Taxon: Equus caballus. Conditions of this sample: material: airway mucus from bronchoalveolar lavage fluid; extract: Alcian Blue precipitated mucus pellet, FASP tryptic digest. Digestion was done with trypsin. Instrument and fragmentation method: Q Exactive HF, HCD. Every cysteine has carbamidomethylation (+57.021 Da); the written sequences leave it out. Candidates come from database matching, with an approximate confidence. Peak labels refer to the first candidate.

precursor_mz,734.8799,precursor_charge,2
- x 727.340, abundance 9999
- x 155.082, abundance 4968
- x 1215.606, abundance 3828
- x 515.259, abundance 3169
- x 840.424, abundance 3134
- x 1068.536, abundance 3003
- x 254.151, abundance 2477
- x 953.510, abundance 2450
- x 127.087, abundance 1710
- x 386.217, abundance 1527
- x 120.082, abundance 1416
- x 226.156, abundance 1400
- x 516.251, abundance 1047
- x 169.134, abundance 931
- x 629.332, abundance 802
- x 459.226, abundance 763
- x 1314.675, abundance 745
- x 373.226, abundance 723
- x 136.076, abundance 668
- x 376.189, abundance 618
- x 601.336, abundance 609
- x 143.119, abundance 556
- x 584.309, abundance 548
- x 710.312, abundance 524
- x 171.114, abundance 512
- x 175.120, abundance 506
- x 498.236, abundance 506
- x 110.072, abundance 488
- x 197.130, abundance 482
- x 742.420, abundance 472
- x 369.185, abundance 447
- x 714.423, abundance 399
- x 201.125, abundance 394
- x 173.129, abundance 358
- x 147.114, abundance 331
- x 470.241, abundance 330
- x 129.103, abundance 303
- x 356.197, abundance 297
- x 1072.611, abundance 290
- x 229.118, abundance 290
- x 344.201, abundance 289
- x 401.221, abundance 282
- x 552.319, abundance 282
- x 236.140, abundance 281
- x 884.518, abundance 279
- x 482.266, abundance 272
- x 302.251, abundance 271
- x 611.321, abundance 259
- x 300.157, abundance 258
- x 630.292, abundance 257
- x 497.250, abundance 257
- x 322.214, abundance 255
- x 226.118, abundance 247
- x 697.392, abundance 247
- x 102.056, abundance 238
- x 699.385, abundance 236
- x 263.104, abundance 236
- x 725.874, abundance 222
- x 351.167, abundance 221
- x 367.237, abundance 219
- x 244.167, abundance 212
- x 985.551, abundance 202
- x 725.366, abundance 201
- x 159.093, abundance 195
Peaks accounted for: 175.120 is y1, 386.217 is y3, 515.259 is y4, 630.292 is y5, 727.340 is y6, 840.424 is y7, 953.510 is y8, 1068.536 is y9, 1215.606 is y10, 1314.675 is y11, 155.082 is b2, 254.151 is b3, 401.221 is b4, 516.251 is b5, 629.332 is b6, 742.420 is b7, 497.250 is y4-H2O, 710.312 is y6-NH3, 236.140 is b3-H2O, 498.236 is b5-H2O, 611.321 is b6-H2O, 127.087 is a2, 226.156 is a3, 373.226 is a4, 601.336 is a6, 714.423 is a7, 725.874 is precursor-H2O(2+), 169.134 is internal PV-CO, 197.130 is internal PV, 201.125 is internal DL-CO, 229.118 is internal DL, 263.104 is internal FD, 344.201 is internal PVF, 376.189 is internal FDL, 459.226 is internal PVFD, 102.056 is E immonium, 120.082 is F immonium
Call: GPVFDLLPDEPNR
Posterior probability: 99%
Molecular formula: C66H101N17O21; Precursor error: +6.4 ppm; Explained intensity: 85%; Precursor neutral mass: 1467.745 Da